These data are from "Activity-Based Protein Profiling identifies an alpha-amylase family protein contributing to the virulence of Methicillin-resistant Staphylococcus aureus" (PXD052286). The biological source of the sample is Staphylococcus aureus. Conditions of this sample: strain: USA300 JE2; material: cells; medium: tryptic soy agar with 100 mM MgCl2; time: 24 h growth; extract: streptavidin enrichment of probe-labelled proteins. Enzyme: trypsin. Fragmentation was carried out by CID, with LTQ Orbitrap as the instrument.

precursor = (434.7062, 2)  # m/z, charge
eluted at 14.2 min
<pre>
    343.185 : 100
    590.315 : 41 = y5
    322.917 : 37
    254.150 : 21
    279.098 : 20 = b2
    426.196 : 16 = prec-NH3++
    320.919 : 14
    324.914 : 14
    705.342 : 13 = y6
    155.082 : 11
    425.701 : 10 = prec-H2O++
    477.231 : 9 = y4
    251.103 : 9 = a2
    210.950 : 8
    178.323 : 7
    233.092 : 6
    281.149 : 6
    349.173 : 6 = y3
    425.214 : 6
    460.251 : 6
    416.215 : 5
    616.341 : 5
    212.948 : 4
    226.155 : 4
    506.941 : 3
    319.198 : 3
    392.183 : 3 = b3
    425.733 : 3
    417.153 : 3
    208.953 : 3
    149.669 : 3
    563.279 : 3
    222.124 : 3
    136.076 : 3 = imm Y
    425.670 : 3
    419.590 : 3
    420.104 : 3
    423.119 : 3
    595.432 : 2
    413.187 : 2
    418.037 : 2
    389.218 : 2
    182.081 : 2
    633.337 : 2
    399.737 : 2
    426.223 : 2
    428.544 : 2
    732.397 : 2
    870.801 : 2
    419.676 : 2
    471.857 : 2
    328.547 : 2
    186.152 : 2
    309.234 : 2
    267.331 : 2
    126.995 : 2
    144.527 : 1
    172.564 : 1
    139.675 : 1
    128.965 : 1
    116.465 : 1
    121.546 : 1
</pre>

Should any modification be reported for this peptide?
No, nothing to report.

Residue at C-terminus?
K, that is, lysine.

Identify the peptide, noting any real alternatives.
YDLQSDK, probable, 90%